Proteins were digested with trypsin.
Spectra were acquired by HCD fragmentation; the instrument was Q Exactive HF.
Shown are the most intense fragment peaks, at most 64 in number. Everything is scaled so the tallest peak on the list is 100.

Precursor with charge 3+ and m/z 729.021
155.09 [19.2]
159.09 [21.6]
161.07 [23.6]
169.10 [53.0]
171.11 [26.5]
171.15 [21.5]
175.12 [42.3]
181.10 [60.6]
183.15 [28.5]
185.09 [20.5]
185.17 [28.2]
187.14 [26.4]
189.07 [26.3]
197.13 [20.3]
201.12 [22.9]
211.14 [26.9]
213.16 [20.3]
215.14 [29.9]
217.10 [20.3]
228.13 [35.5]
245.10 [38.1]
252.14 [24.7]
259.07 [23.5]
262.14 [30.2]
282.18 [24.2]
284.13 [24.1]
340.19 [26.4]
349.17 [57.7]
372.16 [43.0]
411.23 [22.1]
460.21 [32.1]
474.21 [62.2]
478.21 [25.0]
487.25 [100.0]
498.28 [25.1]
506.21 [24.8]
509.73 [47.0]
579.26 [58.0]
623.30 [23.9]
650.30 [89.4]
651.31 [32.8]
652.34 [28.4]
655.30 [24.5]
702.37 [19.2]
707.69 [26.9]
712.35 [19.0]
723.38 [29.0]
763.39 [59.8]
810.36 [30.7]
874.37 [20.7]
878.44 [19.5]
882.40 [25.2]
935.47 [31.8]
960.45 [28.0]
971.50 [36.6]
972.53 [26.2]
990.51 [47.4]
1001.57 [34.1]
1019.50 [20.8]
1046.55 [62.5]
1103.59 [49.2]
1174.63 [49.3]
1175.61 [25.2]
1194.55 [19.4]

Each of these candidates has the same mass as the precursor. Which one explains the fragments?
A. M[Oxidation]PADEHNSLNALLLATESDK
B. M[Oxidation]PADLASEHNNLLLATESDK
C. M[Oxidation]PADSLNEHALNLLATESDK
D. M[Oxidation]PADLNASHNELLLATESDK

Option C.

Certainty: very high, 99%
Matched peaks:
mz,ion
181.10,b2-CH4SO+
217.10,a2+
245.10,b2+
252.14,b3-CH4SO+
262.14,y2+
284.13,PAD internal
349.17,y3+
460.21,y4-H2O+
478.21,y4+
487.25,y9-NH3++
506.21,b9++
579.26,y5+
650.30,y6+
655.30,b12++
707.69,precursor-CH4SO+++
712.35,y13-NH3++
763.39,y7+
810.36,b8-CH4SO+
935.47,y17++
990.51,y9+
1019.50,y19++
1103.59,y10+
1174.63,y11+